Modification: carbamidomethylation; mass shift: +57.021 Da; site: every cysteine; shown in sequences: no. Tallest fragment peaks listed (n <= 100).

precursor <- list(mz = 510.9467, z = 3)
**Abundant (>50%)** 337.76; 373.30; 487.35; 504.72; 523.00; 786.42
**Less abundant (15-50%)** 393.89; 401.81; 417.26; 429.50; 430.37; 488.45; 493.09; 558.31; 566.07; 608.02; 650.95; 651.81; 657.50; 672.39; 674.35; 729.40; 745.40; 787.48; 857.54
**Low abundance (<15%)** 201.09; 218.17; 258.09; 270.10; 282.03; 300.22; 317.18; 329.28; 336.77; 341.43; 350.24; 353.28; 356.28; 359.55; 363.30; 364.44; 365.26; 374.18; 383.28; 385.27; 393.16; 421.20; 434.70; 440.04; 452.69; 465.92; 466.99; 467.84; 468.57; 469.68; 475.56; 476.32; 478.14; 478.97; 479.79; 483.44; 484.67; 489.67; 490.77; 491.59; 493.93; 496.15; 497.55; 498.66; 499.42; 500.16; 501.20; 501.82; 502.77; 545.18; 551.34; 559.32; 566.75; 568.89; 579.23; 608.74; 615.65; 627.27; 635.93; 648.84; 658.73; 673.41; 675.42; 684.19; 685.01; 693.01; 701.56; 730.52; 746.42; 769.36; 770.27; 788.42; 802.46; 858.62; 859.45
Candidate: RLM[+15.9949]QEAGGNAGLVAK
P(correct): 99%
Modified residues: oxidation on M3
Monoisotopic mass: 1529.7984 Da
Intensity explained: 61%
Bonds covered: 11 of 14
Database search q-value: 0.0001
Stretches of unproven order: R1-M3, Q4-E5
Fragment ions: b6^2 = 373.30, y5 = 487.35, y9 = 786.42, b10^2 = 523.00, b5^2 = 337.76, y6 = 558.31, b5 = 674.35, y9 M+1 = 787.48, b7^2 = 401.81, y9^2 = 393.89, b13^2 = 657.50, y4 = 430.37, b6 = 745.40, y7 = 672.39, b12^2 = 608.02, y10^2 = 429.50, y10 = 857.54, b3 = 417.26, y5 M+1 = 488.45, y8 = 729.40, y2 = 218.17, y7^2 = 336.77, y8^2 = 365.26, b14^2 = 693.01, b5 M+1 = 675.42, y7 M+1 = 673.41, b11^2 = 551.34, y8 M+1 = 730.52, y6 M+1 = 559.32, y3 = 317.18, b7 = 802.46, b6 M+1 = 746.42, y3-NH3 = 300.22, b8 = 859.45, y10 M+1 = 858.62

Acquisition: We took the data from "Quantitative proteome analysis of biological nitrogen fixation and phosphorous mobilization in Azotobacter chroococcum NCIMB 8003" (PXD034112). The proteins had been digested by trypsin. Precursors were fragmented using CID; instrument: Orbitrap Fusion. Expect fragment mass errors of up to 0.5 m/z.